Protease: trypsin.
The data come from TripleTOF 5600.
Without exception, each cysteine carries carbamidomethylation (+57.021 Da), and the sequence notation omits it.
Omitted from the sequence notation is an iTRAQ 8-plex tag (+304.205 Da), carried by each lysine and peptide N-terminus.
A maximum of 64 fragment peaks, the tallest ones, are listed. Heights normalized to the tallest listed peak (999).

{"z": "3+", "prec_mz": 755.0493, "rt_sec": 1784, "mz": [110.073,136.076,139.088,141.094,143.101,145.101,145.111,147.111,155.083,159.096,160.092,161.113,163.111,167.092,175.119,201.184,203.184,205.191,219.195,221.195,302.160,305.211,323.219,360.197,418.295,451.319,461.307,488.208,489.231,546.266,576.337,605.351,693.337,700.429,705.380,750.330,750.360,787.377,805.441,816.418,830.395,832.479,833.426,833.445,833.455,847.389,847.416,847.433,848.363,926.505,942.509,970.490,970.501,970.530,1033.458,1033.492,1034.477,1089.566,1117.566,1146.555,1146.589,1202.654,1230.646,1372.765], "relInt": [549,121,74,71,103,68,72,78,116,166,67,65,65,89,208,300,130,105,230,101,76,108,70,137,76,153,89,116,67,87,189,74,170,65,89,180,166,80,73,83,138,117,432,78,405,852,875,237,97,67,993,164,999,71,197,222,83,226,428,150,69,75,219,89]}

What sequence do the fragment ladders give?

The precursor has m/z 755.0493 and charge 3+, which gives a neutral mass of 2262.126 Da.

y-ion series, C-terminus onward, starting at 19.018 (water plus a proton):
y1 175.119: +156.101 = R
y3 360.197: +185.078 = a gap that fits A + N, or G + Q (order open)
y ion 546.266: +186.069 = a gap that fits W, or A + D, or E + G (order open)
y ion 693.337: +147.071 = F
y ion 750.360: +57.023 = G
y ion 847.416: +97.056 = P
y ion 1033.492: +186.076 = W
Whole peptide (MH+) minus the last y ion: 1229.64 = a gap that this step does not resolve

b series, N-terminal end first, starting from the mass of a proton (1.007):
b1 461.307: +460.300 = R with the terminal +304.21
b2 576.337: +115.030 = D
b3 705.380: +129.043 = E
b ion 833.445: +128.065 = a gap that fits Q, or A + G (order open)
b ion 970.501: +137.056 = H
b ion 1117.566: +147.065 = F
b ion 1230.646: +113.080 = L/I

So far the sequence reads RDE{128.065}HFLWPGF{186.069}{185.078}R, with masses in place of the unread parts. Read L as L or I.

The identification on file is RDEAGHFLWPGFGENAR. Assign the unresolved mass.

Gap 128.065 -> AG (128.059)
Gap 186.069 -> GE (186.064)
Gap 185.078 -> NA (185.080)
Its calculated mass is 2262.124 Da, and the precursor gives 2262.126.

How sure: confident, 99%
Fragment assignments:
- y1, 175.119
- y3, 360.197
- y5, 546.266
- y6, 693.337
- y7, 750.360
- y8, 847.416
- y9, 1033.492
- y10, 1146.555
- b1, 461.307
- b2, 576.337
- b3, 705.380
- b5, 833.445
- b6, 970.501
- b7, 1117.566
- b8, 1230.646
- y8-NH3, 830.395
- b5-NH3, 816.418
- a5, 805.441
- a6, 942.509
- a7, 1089.566
- a8, 1202.654
- imm(H), 110.073
- whole tag, 305.211